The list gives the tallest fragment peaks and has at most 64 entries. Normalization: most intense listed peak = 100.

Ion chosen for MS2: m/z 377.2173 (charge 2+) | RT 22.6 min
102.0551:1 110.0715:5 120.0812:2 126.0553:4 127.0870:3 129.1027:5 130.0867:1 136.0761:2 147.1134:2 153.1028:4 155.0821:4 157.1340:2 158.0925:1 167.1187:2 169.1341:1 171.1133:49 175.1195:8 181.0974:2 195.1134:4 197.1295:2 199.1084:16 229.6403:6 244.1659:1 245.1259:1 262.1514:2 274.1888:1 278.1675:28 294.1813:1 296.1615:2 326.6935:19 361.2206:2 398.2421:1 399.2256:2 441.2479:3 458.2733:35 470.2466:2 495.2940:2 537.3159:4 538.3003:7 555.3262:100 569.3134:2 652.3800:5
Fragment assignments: 555.3262 [y5], 171.1133 [a2], 458.2733 [y4], 278.1675 [y5^2], 326.6935 [y6^2], 199.1084 [b2], 175.1195 [y1], 538.3003 [y5-NH3], 229.6403 [y4^2], 652.3800 [y6], 537.3159 [y5-H2O], 195.1134 [internal PP], 441.2479 [y4-NH3], 181.0974 [b2-H2O], 167.1187 [internal PP-CO], 361.2206 [y3], 197.1295 [internal PV], 296.1615 [b3], 262.1514 [y2], 169.1341 [internal PV-CO], 294.1813 [internal PPV], 158.0925 [y1-NH3], 245.1259 [y2-NH3]
Candidate peptides:
* TPPPVSR 0.99
Mods: none | Calculated mass: 752.4181 Da | Stretches of unproven order: none

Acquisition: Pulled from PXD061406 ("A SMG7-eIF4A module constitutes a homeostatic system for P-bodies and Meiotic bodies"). The biological source of the sample is Arabidopsis thaliana. Immunoprecipitation of MYC-tagged SMG7 from Arabidopsis tissues, with a wild-type control, to identify SMG7 interactors such as eIF4A. Each gel lane was cut into 30 bands analysed separately by LC-MS/MS. The proteins were cleaved with trypsin. Note that the data were acquired on LTQ Orbitrap Elite with HCD fragmentation.